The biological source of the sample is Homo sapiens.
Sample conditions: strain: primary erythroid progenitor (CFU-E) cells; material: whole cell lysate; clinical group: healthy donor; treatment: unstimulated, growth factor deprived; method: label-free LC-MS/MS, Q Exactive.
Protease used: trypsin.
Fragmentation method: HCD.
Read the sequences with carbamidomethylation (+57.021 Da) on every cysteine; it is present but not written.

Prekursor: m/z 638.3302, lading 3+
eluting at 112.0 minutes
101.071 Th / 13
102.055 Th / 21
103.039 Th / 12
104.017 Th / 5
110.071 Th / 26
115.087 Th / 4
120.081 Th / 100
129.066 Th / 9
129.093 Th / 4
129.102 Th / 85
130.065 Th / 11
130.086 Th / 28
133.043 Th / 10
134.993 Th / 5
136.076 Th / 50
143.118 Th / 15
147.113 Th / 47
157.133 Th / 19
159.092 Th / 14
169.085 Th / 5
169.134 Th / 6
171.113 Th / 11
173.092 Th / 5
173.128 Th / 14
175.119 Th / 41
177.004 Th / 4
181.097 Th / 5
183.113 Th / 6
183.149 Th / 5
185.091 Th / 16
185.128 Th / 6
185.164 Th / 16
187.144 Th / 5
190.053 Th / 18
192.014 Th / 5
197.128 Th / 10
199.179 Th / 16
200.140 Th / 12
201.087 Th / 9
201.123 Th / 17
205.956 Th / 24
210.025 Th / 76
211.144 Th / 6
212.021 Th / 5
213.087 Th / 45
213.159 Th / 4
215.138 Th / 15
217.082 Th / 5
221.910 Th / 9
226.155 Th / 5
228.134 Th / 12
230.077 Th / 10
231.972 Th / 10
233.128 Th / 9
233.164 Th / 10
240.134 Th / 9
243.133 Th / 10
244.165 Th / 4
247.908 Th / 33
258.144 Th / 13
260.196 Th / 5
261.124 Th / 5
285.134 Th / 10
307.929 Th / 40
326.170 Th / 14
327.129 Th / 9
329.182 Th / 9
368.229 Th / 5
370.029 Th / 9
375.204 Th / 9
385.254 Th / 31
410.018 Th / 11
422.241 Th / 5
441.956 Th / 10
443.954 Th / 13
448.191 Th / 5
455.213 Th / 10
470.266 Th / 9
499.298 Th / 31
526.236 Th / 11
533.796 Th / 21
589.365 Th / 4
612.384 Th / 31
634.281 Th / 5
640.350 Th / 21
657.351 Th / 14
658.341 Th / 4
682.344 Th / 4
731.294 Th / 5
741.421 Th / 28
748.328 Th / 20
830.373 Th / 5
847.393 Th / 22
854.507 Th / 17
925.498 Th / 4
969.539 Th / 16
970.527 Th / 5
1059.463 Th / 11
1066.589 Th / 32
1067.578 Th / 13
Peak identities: 175.119 y(1) +R, 385.254 y(3) +PI, 499.298 y(4) +N, 612.384 y(5) +L, 741.421 y(6) +E, 854.507 y(7) +L, 969.539 y(8) +D, 1066.589 y(9) +P, 533.796 y(9)(2+), 640.350 y(11)(2+) +NV, 258.144 b(2) +KE, 634.281 b(5) +NFN(deam), 748.328 b(6) +N, 847.393 b(7) +V, 1059.463 b(9) +PD, 368.229 y(3)-NH3, 240.134 b(2)-H2O, 731.294 b(6)-NH3, 830.373 b(7)-NH3, 326.170 int(PDL), 455.213 int(PDLE), 682.344 int(PDLELN), 102.055 immonium E, 120.081 immonium F
Interpretation: KENFN(deam)NVPDLELNPIR
Match probability: 0.50
Close rivals: KEN(deam)FNNVPDLELNPIR (0.45)
Same sequence; the site is what is uncertain.
Protein match: Calcineurin B homologous protein 3 (TESC, Q96BS2)
Position in protein: 44-59
Protein's organism: Homo sapiens
Observed mass: 1911.969 Da